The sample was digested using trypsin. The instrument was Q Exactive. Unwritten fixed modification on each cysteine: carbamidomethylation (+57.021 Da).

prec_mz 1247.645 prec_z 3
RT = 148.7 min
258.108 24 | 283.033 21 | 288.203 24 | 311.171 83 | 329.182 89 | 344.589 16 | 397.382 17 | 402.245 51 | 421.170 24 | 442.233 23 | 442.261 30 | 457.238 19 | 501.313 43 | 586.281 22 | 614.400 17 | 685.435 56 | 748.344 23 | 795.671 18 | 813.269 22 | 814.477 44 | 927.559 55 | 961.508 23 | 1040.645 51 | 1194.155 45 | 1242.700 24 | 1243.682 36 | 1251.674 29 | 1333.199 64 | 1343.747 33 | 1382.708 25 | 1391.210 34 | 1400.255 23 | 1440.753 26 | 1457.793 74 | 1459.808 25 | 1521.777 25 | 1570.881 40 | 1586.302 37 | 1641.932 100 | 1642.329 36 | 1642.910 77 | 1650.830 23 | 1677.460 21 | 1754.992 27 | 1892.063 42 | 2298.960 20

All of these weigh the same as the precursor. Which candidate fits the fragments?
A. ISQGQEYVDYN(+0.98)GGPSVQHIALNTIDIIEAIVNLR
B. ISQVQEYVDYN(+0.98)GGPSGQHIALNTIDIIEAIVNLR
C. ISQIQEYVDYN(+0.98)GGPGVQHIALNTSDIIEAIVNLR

The answer is C, ISQIQEYVDYN(+0.98)GGPGVQHIALNTSDIIEAIVNLR. Series b and y, matched ions: 9 for A, 9 for B and 23 for C.

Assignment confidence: 0.98
Explained peaks: 288.203 -> y2 | 402.245 -> y3 | 501.313 -> y4 | 614.400 -> y5 | 685.435 -> y6 | 814.477 -> y7 | 927.559 -> y8 | 1040.645 -> y9 | 1242.700 -> y11 | 1343.747 -> y12 | 1457.793 -> y13 | 1570.881 -> y14 | 1641.932 -> y15 | 1754.992 -> y16 | 1892.063 -> y17 | 1194.155 -> y23^2+ | 1251.674 -> y24^2+ | 1333.199 -> y25^2+ | 1521.777 -> y28^2+ | 1586.302 -> y29^2+ | 329.182 -> b3 | 442.261 -> b4 | 961.508 -> b8 | 1440.753 -> y13-NH3 | 311.171 -> b3-H2O | 258.108 -> internal-QE | 421.170 -> internal-QEY | 457.238 -> internal-SQIQ